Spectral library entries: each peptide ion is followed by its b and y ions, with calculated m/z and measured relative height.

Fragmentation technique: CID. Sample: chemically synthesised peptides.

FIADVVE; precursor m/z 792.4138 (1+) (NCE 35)
(247.129 300) y2
(261.160 300) b2
(332.197 200) b3
(346.197 300) y3
(447.224 1800) b4
(461.224 500) y4
(532.261 2400) y5
(546.292 7900) b5
(645.361 9999) b6

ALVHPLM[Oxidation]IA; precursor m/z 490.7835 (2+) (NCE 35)
(185.128 300) b2
(203.139 900) y2
(284.197 200) b3
(350.174 300) y3
(389.718 2300) b7^2
(398.723 200) y7^2
(421.256 600) b4
(446.260 9999) b8^2
(455.265 400) y8^2
(463.258 600) y4
(560.311 600) y5
(631.393 400) b6
(697.370 800) y6
(778.428 5200) b7
(796.439 600) y7
(891.512 600) b8

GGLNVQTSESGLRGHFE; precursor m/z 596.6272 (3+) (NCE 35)
(245.108 303) y4^2
(295.129 1212) y2
(342.177 909) b4
(441.246 1212) b5
(451.728 1817) y8^2
(489.209 606) y4
(516.249 606) y9^2
(559.765 3635) y10^2
(569.304 1212) b6
(610.289 4243) y11^2
(650.336 606) b13^2
(670.352 909) b7
(674.318 9999) y12^2
(678.847 303) b14^2
(723.852 4545) y13^2
(747.376 5151) b15^2
(757.384 909) b8
(780.874 2727) y14^2
(815.416 909) y7
(820.911 4545) b16^2
(837.416 303) y15^2
(886.427 303) b9
(902.448 606) y8

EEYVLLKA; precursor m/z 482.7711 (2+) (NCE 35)
(218.150 3798) y2
(259.092 300) b2
(331.234 3401) y3
(353.729 600) y6^2
(418.250 200) y7^2
(422.156 100) b3
(438.247 600) b7^2
(444.318 9999) y4
(521.224 100) b4
(543.386 900) y5
(634.308 200) b5
(706.450 1000) y6
(747.392 800) b6

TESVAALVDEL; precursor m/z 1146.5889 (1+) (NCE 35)
(376.171 100) y3
(559.272 500) b6
(588.324 1100) y5
(659.361 1200) y6
(672.356 2400) b7
(730.398 1400) y7
(771.425 3601) b8
(829.467 700) y8
(886.452 3501) b9
(916.499 2600) y9
(1015.494 9999) b10
(1045.541 200) y10

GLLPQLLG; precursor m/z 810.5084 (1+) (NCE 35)
(509.308 300) b5
(527.319 5600) y5
(622.392 3200) b6
(640.403 600) y6
(735.476 9999) b7

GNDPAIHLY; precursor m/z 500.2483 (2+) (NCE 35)
(172.072 1400) b2
(182.081 3000) y1
(287.099 3999) b3
(295.165 600) y2
(353.169 100) b7^2
(357.203 1300) y6^2
(384.151 200) b4
(409.711 1200) b8^2
(414.716 2300) y7^2
(432.224 4799) y3
(455.188 900) b5
(471.738 300) y8^2
(545.308 900) y4
(568.273 2800) b6
(616.345 1100) y5
(705.331 500) b7
(713.398 9999) y6
(818.416 4099) b8
(828.425 3300) y7

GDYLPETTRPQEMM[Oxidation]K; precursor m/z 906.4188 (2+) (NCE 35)
(336.119 1428) b3
(425.189 357) y3
(449.203 714) b4
(554.231 357) y4
(569.273 357) y9^2
(633.794 357) y10^2
(682.290 7499) y5
(738.863 1071) y12^2
(759.848 1071) b13^2
(779.343 2142) y6
(820.395 9999) y13^2
(833.366 714) b14^2
(877.394 1071) b8
(935.444 714) y7
(1033.495 3215) b9
(1036.491 1071) y8
(1137.539 1786) y9
(1258.606 357) b11
(1266.582 714) y10
(1363.634 6786) y11
(1387.649 1786) b12
(1518.689 1071) b13
(1665.725 357) b14